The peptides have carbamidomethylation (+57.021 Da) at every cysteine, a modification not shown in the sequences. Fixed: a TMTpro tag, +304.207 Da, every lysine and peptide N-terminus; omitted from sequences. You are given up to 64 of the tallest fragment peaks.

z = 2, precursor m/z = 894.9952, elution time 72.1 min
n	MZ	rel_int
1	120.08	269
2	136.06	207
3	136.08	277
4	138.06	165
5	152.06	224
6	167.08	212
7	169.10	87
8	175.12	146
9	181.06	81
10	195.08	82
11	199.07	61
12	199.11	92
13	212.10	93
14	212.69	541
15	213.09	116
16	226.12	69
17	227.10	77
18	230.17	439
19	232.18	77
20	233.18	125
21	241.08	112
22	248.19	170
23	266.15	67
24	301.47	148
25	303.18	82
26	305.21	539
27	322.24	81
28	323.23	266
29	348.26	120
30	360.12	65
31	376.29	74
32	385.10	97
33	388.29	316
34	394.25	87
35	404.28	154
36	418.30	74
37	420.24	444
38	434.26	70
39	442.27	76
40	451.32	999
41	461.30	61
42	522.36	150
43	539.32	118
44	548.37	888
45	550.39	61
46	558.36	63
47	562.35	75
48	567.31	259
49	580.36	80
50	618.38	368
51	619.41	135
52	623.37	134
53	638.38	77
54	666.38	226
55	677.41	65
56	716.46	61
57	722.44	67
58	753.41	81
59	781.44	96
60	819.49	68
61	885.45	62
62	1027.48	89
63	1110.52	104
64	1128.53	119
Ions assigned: 451.32 [y1+ +K]; 548.37 [y2+ +P]; 420.24 [b1+ +D]; 567.31 [b2+ +F]; 666.38 [b3+ +V]; 753.41 [b4+ +S]; 1027.48 [b6+ +CN]; 1128.53 [b7+ +T]; 1110.52 [b7-H2O+]; 539.32 [a2+]; 638.38 [a3+]; 120.08 [immonium F]; 305.21 [cleaved tag]
Sequences that fit:
* DFVSCNTLPK - 0.99
Mods: only the fixed ones | Formula: C67[13C]14H131N15[15N]4O23S | Theoretical neutral mass: 1787.9737 Da | Share of listed intensity explained: 38% | Cleavages seen: 8 of 9 | Protein match: Myeloperoxidase (Mpo, P11247) | Neutral mass: 1787.976 Da | Order not fixed by the main ion series: C5-N6

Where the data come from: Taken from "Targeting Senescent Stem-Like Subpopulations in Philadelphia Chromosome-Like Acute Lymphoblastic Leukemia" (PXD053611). The specimen is from Mus musculus. Recorded for this sample: run type: fraction series; material: leukemia cells from xenograft; health: CRLF2-rearranged Ph-like B-cell acute lymphoblastic leukemia; treatment: ruxolitinib in vivo; extract: TiO2 phosphopeptide enrichment; mixed channels: ruxolitinib 0, 3, 7, 28, 56 days in two xenograft models; fraction: 14. Enzyme: trypsin. These are HCD spectra acquired on Q Exactive HF.